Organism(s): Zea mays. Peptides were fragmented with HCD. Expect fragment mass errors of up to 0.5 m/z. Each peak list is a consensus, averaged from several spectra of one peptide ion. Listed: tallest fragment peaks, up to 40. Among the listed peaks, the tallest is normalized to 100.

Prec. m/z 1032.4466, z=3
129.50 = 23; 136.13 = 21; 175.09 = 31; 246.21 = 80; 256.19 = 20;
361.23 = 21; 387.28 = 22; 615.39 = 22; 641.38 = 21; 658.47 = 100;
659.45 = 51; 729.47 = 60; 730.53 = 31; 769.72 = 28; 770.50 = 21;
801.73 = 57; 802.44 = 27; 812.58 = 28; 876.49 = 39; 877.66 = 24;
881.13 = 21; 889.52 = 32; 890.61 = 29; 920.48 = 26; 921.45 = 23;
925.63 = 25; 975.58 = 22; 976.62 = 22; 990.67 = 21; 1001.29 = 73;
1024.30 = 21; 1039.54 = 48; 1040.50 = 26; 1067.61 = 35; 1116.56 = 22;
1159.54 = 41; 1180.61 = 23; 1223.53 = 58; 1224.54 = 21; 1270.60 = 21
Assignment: YM(+15.99)HLTEEFLAENPSM(+15.99)C(+57.02)AYM(+15.99)APSLDAR 0.90
Modified residues: oxidation on M2, oxidation on M15, carbamidomethylation on C16 and oxidation on M19 | Monoisotopic mass: 3094.3181 Da | Share of listed intensity explained: 53% | Bonds covered: 12 of 25 | Protein match: Chalcone synthase C2 (C2, P24825) | Residues: 73-98 | Protein's organism: Zea mays | Order not shown by the fragments: Y1-E7, A10-N12, P13-M15, C16-A17, P21-L23
Peaks accounted for: imm(Y) at 136.13, y1 at 175.09, y2 at 246.21, y3 at 361.23, y6-NH3 at 641.38, y6 at 658.47, y6+i at 659.45, y7 at 729.47, y7+i at 730.53, y14²⁺ at 801.73, y8 at 876.49, y8+i at 877.66, b7 at 920.48, y9 at 1039.54, y9+i at 1040.50, b8 at 1067.61, b9 at 1180.61, y11 at 1270.60